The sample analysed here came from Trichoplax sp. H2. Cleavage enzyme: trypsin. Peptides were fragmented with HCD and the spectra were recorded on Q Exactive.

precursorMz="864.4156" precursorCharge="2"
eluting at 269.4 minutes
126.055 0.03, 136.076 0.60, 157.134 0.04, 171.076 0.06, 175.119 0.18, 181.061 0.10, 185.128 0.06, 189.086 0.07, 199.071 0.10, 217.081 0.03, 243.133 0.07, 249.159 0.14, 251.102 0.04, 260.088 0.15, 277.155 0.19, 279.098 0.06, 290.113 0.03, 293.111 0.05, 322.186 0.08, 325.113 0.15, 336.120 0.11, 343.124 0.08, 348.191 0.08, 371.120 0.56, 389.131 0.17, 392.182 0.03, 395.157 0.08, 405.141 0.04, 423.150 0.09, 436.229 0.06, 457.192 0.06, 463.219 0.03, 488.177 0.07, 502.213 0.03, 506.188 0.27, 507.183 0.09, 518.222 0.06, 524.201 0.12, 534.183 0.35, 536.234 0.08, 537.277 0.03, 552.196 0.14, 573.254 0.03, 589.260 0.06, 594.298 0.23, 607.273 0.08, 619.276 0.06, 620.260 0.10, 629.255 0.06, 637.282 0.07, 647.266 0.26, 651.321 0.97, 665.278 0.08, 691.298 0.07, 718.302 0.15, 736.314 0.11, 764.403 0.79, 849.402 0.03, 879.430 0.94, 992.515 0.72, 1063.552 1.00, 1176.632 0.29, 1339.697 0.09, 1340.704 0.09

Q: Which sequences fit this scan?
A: ESGDYLALDIGGTNFR (prob. 99%)

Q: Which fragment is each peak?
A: 175.12 y1, 322.19 y2, 436.23 y3, 537.28 y4, 594.30 y5, 651.32 y6, 764.40 y7, 879.43 y8, 992.52 y9, 1063.55 y10, 1176.63 y11, 1339.70 y12, 217.08 b2, 389.13 b4, 552.20 b5, 665.28 b6, 736.31 b7, 849.40 b8, 199.07 b2-H2O, 371.12 b4-H2O, 534.18 b5-H2O, 647.27 b6-H2O, 718.30 b7-H2O, 189.09 a2, 524.20 a5, 637.28 a6, 157.13 internal LA-CO, 185.13 internal LA, 249.16 internal YL-CO, 251.10 internal DY-CO, 260.09 internal SGD, 277.16 internal YL, 279.10 internal DY, 336.12 internal GDY, 348.19 internal YLA, 392.18 internal DYL, 423.15 internal SGDY, 463.22 internal DYLA, 136.08 imm(Y), 1340.70 y12 13C

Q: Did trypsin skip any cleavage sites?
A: None present.

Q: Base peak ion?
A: m/z 1063.552 corresponds to y10, i.e. the last 10 residues (ALDIGGTNFR), charge 1+.